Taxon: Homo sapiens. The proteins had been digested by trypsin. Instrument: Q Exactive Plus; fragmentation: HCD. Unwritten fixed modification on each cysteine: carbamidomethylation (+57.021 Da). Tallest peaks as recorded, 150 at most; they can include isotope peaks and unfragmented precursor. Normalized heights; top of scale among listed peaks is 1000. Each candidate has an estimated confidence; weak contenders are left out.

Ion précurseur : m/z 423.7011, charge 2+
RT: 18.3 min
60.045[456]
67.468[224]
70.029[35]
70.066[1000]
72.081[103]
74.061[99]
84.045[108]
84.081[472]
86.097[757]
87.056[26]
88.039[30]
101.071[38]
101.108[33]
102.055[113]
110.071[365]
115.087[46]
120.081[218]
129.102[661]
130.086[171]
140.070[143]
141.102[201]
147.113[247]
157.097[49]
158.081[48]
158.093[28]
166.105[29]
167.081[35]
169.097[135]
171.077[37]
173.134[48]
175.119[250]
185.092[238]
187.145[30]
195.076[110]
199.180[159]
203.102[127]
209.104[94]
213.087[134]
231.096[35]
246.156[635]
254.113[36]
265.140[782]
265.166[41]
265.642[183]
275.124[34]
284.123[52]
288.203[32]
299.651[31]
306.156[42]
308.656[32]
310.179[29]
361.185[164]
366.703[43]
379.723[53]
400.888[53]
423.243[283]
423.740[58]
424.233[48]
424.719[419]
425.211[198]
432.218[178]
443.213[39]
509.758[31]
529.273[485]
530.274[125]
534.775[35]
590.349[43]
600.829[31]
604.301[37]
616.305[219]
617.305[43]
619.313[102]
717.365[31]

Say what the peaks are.
70.066 [immonium P], 265.140 [y5 2+], 246.156 [y2], 529.273 [y5], 60.045 [immonium S], 175.119 [y1], 185.092 [internal-SP], 616.305 [y6], 141.102 [internal-PA-CO], 265.642 [y5 2+ isotope], 432.218 [y4], 361.185 [y3], 169.097 [internal-PA], 213.087 [b2-H2O], 203.102 [a2], 530.274 [y5 isotope], 102.055 [a1], 84.045 [immonium E-H2O], 74.061 [immonium T], 284.123 [internal-PAD], 157.097 [internal-SP-CO], 617.305 [y6 isotope], 231.096 [b2], 167.081 [internal-SP-H2O], 308.656 [y6 2+], 299.651 [y6-H2O 2+], 88.039 [immonium D], 158.093 [y1-NH3]

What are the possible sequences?
ETSPADAR
Conf.: 0.99

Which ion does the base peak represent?
At m/z 70.066: immonium P, corresponding to the immonium ion of proline.